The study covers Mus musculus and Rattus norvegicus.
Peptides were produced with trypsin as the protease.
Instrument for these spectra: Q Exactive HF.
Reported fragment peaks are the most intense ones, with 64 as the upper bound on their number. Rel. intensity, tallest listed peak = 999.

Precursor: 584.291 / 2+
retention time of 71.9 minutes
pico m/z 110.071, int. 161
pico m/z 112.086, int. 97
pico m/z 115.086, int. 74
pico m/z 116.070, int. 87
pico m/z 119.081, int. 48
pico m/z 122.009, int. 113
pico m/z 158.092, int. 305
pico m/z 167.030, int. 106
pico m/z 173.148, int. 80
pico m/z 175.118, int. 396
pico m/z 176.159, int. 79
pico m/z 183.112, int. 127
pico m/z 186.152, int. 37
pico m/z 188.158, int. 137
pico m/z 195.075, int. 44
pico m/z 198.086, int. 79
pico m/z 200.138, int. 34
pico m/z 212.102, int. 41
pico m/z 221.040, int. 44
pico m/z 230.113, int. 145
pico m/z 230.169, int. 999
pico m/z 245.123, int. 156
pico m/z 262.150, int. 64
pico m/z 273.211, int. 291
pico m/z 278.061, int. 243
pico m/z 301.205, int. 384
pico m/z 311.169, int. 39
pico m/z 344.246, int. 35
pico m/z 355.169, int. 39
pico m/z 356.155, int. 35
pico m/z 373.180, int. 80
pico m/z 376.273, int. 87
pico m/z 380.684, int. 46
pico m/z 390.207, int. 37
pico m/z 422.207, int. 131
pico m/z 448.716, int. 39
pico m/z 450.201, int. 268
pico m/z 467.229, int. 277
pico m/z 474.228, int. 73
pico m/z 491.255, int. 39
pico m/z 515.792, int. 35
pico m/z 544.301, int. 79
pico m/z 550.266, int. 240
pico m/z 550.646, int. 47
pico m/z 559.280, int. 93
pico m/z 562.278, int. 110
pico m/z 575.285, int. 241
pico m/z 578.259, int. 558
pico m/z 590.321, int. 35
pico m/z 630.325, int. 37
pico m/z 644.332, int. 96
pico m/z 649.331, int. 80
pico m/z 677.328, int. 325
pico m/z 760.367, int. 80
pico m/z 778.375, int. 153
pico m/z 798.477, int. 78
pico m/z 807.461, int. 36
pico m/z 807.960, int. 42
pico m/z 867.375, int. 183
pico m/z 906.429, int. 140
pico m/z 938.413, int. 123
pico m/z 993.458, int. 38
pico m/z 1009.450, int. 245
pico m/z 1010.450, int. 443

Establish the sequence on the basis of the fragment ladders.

Precursor m/z 584.291, charge 2+, neutral mass 1166.567 Da.

y series, C-terminal end first, starting from the mass of water plus a proton (19.018):
y1 175.118: +156.100 = R
y2 262.150: +87.032 = S
y3 390.207: +128.057 = Q
y4 491.255: +101.048 = T
y5 590.321: +99.066 = V
y7 867.375: +277.054 = a gap, perhaps C(+45.99) + Q
Difference between MH+ and the last y ion: 300.20 = A with the terminal +229.16

b series, read from the N-terminus, beginning at a proton (1.007):
b1 301.205: +300.198 = A with the terminal +229.16
b2 450.201: +148.996 = C(+45.99)
b3 578.259: +128.058 = Q
b4 677.328: +99.069 = V
b5 778.375: +101.047 = T
b6 906.429: +128.054 = Q
b7 993.458: +87.029 = S
Delta mass, final b ion to full peptide (MH+ minus water): 156.11 = R

The spectrum is assigned to [TMT6plex]-AC[Methylthio]QVTQSR, calculated mass 1166.574 Da.

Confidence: firm, 99%
Fragment ions: {"230.169": "intact tag", "578.259": "b3", "175.118": "y1", "301.205": "b1", "677.328": "b4", "158.092": "y1-17", "273.211": "a1", "450.201": "b2", "278.061": "internal-C[Methylthio]Q", "575.285": "precursor-18^2", "550.266": "a3", "867.375": "y7", "245.123": "y2-17", "778.375": "b5", "230.113": "internal-TQ", "906.429": "b6", "422.207": "a2", "112.086": "R-17 immonium", "760.367": "b5-18", "649.331": "a4", "373.180": "y3-17", "474.228": "y4-17", "262.150": "y2", "212.102": "internal-TQ-18", "491.255": "y4", "993.458": "b7", "390.207": "y3", "590.321": "y5"}